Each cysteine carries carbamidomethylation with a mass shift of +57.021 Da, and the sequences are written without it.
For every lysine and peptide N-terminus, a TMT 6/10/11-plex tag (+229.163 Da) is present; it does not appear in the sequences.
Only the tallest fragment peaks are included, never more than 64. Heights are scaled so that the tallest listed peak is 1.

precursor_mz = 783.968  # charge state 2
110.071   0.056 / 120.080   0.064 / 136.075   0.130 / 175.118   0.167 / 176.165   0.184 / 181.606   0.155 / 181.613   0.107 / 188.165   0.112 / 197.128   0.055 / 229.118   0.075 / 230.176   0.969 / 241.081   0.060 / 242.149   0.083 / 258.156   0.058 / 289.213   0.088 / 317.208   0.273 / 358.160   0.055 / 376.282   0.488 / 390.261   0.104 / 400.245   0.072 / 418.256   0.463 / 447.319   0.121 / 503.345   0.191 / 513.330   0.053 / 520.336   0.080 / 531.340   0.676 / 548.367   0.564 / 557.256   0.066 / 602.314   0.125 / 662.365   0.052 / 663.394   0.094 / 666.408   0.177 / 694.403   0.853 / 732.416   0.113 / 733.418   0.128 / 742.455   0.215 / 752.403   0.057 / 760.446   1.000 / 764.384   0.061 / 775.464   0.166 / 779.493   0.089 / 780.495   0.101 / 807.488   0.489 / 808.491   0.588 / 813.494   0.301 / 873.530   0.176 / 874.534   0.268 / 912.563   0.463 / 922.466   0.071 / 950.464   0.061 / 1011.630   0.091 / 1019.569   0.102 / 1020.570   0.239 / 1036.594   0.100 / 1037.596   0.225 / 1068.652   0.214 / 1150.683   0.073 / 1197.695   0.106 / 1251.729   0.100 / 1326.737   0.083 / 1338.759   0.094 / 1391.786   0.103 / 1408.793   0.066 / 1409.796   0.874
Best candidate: STLYLPDTAK 99%
Modified residues: only the fixed ones
Theoretical neutral mass: 1565.9071 Da
Matched intensity: 47%
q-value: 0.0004
Protein: Galactofuranose-binding protein YtfQ (ytfQ, P39325)
Location: 298-307
Neutral mass: 1565.921 Da
Ion assignments: 760.446 -> y5; 694.403 -> b4; 531.340 -> b3; 548.367 -> y3; 807.488 -> b5; 376.282 -> y1; 418.256 -> b2; 317.208 -> b1; 503.345 -> a3; 666.408 -> a4; 873.530 -> y6; 775.464 -> parent-17(2+); 136.075 -> imm. Y; 447.319 -> y2; 390.261 -> a2; 1019.569 -> b7; 1036.594 -> y7; 663.394 -> y4; 779.493 -> a5; 289.213 -> a1; 400.245 -> b2-18; 513.330 -> b3-18

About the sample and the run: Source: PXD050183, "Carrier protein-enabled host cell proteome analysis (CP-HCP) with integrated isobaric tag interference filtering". The sample is from Escherichia coli. Sample conditions: strain: DH5-alpha; material: cell lysate digest; medium: LB broth. Digestion of the proteins employed trypsin. Instrument: Orbitrap Fusion (fragmentation by HCD).